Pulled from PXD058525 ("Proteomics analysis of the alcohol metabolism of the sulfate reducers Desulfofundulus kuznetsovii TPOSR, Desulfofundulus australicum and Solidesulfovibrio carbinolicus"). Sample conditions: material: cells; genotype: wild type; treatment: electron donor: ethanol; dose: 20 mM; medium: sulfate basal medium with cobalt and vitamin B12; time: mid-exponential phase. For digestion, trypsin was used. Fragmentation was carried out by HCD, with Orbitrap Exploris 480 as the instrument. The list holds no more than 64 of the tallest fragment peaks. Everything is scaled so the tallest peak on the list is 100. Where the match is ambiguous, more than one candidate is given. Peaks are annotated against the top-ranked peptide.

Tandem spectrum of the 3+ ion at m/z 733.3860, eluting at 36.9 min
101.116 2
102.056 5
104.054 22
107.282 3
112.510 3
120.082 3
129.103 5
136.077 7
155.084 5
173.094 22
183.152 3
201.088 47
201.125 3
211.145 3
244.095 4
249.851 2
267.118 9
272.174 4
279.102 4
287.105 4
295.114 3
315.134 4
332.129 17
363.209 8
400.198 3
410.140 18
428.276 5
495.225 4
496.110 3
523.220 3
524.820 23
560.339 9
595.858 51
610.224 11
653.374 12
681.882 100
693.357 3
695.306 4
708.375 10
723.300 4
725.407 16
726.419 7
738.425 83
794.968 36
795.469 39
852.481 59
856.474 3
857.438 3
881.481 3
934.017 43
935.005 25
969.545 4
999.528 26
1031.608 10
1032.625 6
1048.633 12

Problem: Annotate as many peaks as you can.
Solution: 681.88 y13^2+, 738.43 y14^2+, 852.48 y16^2+, 595.86 y11^2+, 201.09 b2, 934.02 y17^2+, 795.47 y15^2+ isotope, 794.97 y15^2+, 999.53 y18^2+, 524.82 y9^2+, 173.09 a2, 104.05 M immonium, 410.14 internal MYD, 332.13 b3, 725.41 y6, 1048.63 y9, 653.37 y12^2+, 610.22 b5, 1031.61 y9-17, 560.34 y10^2+, 267.12 internal MY-28, 363.21 y6^2+, 136.08 Y immonium, 428.28 y3, 102.06 E immonium, 723.30 b6, 272.17 y2, 279.10 internal YD, 315.13 internal GDAA, 244.10 internal GDA, 183.15 internal PL-28, 211.15 internal PL, 295.11 internal MY

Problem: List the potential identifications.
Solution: {"AEMYDILGDAAPLLPAERPR": "99%"}

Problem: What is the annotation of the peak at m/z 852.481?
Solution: At m/z 852.481: y16^2+, corresponding to the last 16 residues (DILGDAAPLLPAERPR), charge 2+.

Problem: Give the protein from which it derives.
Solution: Queuine tRNA-ribosyltransferase (tgt, A0A4P6HKG4, Solidesulfovibrio carbinolicus), residues 226 to 245.

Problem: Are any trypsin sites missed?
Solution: No.

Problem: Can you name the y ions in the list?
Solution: y2, y3, y6, y9, y10, y11, y12, y13, y14, y15, y16, y17 and y18.